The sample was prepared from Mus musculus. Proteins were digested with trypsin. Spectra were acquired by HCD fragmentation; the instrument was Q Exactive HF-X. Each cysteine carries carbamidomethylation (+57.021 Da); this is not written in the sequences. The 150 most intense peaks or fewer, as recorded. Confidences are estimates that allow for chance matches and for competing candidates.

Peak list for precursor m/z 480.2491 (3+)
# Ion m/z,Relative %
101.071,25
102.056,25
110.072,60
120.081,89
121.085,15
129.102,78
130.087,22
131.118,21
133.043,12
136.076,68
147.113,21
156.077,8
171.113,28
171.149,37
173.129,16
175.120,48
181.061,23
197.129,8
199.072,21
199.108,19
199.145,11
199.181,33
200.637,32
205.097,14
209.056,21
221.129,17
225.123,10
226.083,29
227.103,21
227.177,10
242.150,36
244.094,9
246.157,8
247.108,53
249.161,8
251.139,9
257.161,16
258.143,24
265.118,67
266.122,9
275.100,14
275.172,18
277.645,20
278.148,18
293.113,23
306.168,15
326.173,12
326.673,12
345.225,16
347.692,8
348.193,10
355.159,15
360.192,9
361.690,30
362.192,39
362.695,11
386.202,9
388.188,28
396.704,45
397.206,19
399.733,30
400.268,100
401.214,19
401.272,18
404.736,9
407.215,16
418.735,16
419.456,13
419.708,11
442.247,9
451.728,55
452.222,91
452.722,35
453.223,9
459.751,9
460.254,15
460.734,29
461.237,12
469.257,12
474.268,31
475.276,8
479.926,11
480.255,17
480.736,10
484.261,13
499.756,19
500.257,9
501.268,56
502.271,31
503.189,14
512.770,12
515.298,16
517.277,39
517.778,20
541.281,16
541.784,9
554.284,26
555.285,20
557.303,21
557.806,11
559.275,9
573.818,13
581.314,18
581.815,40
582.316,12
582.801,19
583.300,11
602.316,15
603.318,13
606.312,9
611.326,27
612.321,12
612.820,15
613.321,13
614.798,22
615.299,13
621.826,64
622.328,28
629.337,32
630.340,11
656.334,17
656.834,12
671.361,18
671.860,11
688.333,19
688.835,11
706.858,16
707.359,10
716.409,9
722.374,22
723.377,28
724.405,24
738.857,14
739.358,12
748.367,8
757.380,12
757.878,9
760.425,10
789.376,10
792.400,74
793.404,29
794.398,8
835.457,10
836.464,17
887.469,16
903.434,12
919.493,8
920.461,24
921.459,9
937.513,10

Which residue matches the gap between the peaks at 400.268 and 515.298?
The observed gap, 115.030, agrees with the residue mass of aspartate (D), 115.027.

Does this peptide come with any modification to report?
No, nothing to report.

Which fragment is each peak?
ion	m/z
y3	400.268
y7-17(2+)	452.222
y6	792.400
immonium Y	136.076
a2	265.118
b4-18	501.268
y7-18(2+)	451.728
y1	175.120
y6(2+)	396.704
y8(2+)	517.277
y7-17(2+) isotope	452.722
y5	629.337
y3(2+)	200.637
b4-18 isotope	502.271
y6 isotope	793.404
y7(2+)	460.734
b3-18	388.188
y5-18	611.326
a1	102.056
immonium Q	101.071
y7	920.461
b2	293.113
y8(2+) isotope	517.778
y6(2+) isotope	397.206
y3 isotope	401.272
y4	515.298
y5-18(2+)	306.168
b2-18	275.100
y9(2+)	573.818
y7(2+) isotope	461.237
y7-17	903.434
y5 isotope	630.340
y7 isotope	921.459
y7-17(2+) 2nd isotope	453.223
a2 isotope	266.122

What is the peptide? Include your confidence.
EYLLQYNDPKR (prob. 0.99)

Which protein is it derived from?
NADH dehydrogenase [ubiquinone] 1 beta subcomplex subunit 4 (Ndufb4, Q9CQC7), residues 46 to 56.

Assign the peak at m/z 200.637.
m/z: 200.637 | Ion: y3(2+) | Description: the last 3 residues (PKR), charge 2+

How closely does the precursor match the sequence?
The calculated value is m/z 480.2490, and the resulting error is +0.2 ppm.